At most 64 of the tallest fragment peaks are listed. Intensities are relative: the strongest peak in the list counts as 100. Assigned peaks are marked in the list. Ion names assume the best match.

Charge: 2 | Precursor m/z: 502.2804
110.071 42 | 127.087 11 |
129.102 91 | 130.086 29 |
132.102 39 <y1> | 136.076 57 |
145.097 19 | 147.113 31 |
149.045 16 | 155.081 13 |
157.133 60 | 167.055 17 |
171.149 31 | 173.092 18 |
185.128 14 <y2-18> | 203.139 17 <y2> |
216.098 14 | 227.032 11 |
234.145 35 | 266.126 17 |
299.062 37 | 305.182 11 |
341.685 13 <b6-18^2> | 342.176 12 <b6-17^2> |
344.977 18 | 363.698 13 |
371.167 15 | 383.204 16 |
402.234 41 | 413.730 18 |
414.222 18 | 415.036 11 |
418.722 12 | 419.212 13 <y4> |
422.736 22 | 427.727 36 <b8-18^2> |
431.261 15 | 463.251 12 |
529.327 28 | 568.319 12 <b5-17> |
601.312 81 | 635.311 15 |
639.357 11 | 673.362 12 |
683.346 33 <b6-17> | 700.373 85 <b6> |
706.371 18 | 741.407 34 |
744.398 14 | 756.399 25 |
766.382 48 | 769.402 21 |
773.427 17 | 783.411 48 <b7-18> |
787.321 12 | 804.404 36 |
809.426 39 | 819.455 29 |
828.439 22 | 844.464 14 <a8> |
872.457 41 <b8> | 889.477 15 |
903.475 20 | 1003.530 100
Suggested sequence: QTRKADTAL [99%]
Molecular formula: C41H74N14O15
Intensity explained: 22%
Bond coverage: 4 of 8
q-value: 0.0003
Protein: OTU domain-containing protein 4 (OTUD4, Q01804)
Precursor neutral mass: 1002.546 Da
Order not shown by the fragments: Q1-A5
Looks chimeric with: VVMRDPASK (2+, m/z 501.77): y1 (147.113), y2 (234.145), y3 (305.182), y4 (402.234), b5 (601.312), y6 (673.362), b7 (769.402), y7 (804.404), y8 (903.475)

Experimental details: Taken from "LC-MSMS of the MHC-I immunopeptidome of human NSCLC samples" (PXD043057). The origin of the sample is Homo sapiens. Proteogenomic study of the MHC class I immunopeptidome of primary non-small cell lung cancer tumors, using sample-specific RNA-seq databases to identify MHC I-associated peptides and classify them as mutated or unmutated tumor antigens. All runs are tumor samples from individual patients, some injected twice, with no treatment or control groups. Digestion enzyme: none used. The measurements were made on orbitrap.